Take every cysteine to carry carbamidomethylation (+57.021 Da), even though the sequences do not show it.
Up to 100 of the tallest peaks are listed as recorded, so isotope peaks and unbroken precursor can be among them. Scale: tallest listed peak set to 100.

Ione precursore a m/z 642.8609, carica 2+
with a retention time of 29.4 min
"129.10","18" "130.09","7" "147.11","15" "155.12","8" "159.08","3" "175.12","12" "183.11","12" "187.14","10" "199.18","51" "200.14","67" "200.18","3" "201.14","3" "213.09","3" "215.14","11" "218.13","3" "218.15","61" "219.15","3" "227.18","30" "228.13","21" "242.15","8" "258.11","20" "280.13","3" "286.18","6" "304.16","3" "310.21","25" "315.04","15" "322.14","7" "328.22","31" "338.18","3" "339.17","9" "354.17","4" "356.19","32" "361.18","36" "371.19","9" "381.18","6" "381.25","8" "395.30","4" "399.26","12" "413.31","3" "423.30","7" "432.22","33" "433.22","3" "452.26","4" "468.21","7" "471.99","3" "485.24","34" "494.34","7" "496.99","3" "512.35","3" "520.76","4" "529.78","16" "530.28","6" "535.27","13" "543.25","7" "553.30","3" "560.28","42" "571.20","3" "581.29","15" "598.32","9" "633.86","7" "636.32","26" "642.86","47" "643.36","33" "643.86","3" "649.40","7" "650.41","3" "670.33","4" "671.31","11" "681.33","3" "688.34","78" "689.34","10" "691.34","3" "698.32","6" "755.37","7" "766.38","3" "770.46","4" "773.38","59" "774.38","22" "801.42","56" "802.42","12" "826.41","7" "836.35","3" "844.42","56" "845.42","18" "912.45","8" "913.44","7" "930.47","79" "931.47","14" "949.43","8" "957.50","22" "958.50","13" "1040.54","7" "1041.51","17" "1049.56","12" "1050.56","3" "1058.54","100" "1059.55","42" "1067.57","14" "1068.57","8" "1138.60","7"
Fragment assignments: 147.11 = y1 +K; 218.15 = y2 +A; 535.27 = y5 +STE; 636.32 = y6 +T; 773.38 = y7 +H; 844.42 = y8 +A; 957.50 = y9 +L; 1058.54 = y10 +T; 529.78 = y10++; 227.18 = b2 +IL; 328.22 = b3 +T; 512.35 = b5 +LA; 649.40 = b6 +H; 1067.57 = b10; 1138.60 = b11 +A; 129.10 = y1-H2O; 130.09 = y1-NH3; 200.14 = y2-H2O; 755.37 = y7-H2O; 826.41 = y8-H2O; 1040.54 = y10-H2O; 1041.51 = y10-NH3; 520.76 = y10-H2O++; 310.21 = b3-H2O; 423.30 = b4-H2O; 494.34 = b5-H2O; 1049.56 = b10-H2O; 199.18 = a2; 633.86 = p-H2O++; 642.86 = p++; 187.14 = int(LT-CO); 215.14 = int(LT); 286.18 = int(TLA); 399.26 = int(LTLA); 200.18 = a2 13C; 201.14 = y2-H2O 13C; 219.15 = y2 13C; 530.28 = y10++ 13C; 650.41 = b6 13C; 774.38 = y7 13C; 845.42 = y8 13C; 958.50 = y9 13C; 1050.56 = b10-H2O 13C; 1059.55 = y10 13C; 1068.57 = b10 13C
Assignment: ILTLAHTSTEAK
Match confidence: high
Modifications: none
Chemical formula: C56H97N15O19
Precursor mass error: -1.0 ppm
Share of listed intensity explained: 55%
Protein match: Mucin-20 (MUC20, Q8N307)
Taxon: Homo sapiens
Neutral mass: 1283.707 Da
Order not shown by the fragments: S8-E10

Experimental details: The material is from Homo sapiens. Fragmentation: HCD.